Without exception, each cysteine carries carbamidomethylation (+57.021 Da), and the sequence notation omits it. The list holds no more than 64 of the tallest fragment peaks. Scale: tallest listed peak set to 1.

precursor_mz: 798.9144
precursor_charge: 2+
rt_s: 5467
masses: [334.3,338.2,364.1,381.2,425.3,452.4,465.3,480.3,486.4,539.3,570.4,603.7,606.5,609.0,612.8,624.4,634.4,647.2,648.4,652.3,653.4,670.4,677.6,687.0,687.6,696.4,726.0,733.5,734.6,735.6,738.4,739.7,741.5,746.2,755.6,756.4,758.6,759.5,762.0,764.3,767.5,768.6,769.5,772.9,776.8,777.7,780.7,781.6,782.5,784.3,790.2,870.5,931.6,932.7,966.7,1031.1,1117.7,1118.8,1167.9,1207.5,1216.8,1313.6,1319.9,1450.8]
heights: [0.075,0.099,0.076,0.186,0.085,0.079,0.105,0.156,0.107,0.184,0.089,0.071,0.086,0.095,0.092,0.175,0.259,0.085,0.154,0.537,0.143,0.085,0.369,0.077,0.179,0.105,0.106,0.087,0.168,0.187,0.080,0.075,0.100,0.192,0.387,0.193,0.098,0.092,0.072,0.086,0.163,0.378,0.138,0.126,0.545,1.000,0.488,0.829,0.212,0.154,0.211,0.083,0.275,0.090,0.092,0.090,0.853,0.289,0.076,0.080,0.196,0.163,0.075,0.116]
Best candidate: (+43.01)-AEHVSVEDVNTIIK
Match confidence: fair
What each peak is: 1117.7 (y10), 677.6 (y12(2+)), 1118.8 (y10+i), 931.6 (y8), 790.2 (precursor-H2O(2+)), 1216.8 (y11), 381.2 (b3), 539.3 (a5), 687.6 (y6), 480.3 (b4), 648.4 (b6-H2O), 1450.8 (b13), 609.0 (y11(2+)), 932.7 (y8+i), 570.4 (y5-H2O), 670.4 (y6-NH3), 1207.5 (b11-NH3), 452.4 (a4), 364.1 (b3-NH3), 1319.9 (b12-H2O)

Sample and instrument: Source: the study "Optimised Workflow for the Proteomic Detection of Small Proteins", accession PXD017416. The sample analysed here came from Bacillus subtilis subsp. subtilis str. 168. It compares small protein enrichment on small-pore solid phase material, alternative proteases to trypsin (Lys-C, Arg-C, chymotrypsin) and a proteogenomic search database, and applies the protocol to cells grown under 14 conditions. Sample details: strain: 168 trp+; material: cells; extract: Lys-C digest; method: LTQ Orbitrap Elite, CID. Peptides were generated by digestion with trypsin. Fragmentation was carried out by CID. MS2 resolution: low (0.5 m/z tolerance).